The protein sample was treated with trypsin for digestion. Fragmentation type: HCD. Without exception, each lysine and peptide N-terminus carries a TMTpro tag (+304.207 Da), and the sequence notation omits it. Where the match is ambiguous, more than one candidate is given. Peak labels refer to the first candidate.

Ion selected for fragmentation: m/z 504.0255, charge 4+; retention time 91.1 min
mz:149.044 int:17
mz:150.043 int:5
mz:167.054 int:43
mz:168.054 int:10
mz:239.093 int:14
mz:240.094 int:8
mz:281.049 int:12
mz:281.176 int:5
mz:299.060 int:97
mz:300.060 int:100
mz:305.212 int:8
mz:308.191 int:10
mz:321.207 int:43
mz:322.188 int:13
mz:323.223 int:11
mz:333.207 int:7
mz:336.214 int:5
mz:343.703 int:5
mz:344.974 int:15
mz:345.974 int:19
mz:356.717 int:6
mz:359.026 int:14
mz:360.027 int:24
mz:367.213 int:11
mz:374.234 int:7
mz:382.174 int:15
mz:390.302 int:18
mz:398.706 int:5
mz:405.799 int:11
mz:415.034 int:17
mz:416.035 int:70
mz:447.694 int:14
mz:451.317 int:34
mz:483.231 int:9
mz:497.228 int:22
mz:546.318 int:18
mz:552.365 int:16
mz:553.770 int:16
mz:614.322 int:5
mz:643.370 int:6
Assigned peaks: {"451.32": "y1 +K", "552.37": "y2 +T", "382.17": "b4²⁺", "447.69": "b5²⁺ +M", "497.23": "b6²⁺ +V", "553.77": "b7²⁺ +I", "398.71": "b5-H3PO4²⁺", "305.21": "whole tag"}
Ranked matches:
1) S[+79.9663]PGHMVILNQTK | 0.90
Formula: C73[13C]14H148N19[15N]4O26PS | Calculated monoisotopic mass: 2012.0775 Da | Precursor error: -2.3 ppm | Share of listed intensity explained: 17% | Bond coverage: 6 of 11 | Observed mass: 2012.073 Da | Residues whose order the peaks leave open: S1-H4, L8-Q10